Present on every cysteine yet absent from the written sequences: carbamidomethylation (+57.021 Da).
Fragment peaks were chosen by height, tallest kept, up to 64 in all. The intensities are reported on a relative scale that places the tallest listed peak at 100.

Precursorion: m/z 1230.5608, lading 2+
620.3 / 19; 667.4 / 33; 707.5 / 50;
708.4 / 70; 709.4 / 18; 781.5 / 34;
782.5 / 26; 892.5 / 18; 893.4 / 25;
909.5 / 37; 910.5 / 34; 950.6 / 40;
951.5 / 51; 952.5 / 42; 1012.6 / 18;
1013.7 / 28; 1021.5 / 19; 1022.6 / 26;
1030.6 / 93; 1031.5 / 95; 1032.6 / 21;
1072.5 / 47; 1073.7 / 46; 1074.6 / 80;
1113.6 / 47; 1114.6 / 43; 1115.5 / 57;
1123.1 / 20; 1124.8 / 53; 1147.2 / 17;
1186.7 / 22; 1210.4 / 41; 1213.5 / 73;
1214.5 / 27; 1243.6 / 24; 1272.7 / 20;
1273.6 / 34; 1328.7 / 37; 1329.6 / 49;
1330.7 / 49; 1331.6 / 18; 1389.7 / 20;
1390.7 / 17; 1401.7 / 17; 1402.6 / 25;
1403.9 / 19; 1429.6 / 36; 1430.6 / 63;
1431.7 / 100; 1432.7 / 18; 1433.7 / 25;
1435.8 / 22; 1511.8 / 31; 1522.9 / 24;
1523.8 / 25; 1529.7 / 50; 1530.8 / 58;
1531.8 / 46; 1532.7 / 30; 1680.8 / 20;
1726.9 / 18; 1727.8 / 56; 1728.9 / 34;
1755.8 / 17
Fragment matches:
m/z 620.3: y5
m/z 707.5: y6
m/z 893.4: y7
m/z 950.6: y8
m/z 1012.6: b9-H2O
m/z 1021.5: y17-H2O 2+
m/z 1030.6: b9
m/z 1113.6: y9
m/z 1124.8: y19 2+
m/z 1329.6: y11
m/z 1330.7: y11 iso1
m/z 1430.6: y12
m/z 1529.7: y13
m/z 1530.8: y13 iso1
Top hit: LVTSPCCIVTSQ[+0.9840]YGWSANMER (40%) / LVTSPCCIVTSQYGWSANMER via the M+1 peak (20%) / LVTSPCCIVTSQYGWSAN[+0.9840]MER (5%)
Precursor neutral mass: 2459.107 Da

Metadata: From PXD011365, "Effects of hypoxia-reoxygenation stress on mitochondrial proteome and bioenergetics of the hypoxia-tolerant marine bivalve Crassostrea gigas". Material from Magallana gigas was analysed. Conditions of this sample: material: gill mitochondria; extract: phosphoprotein-enriched mitochondrial proteins. Digested with trypsin. Fragments were measured at unit resolution, so match them within 0.5 m/z.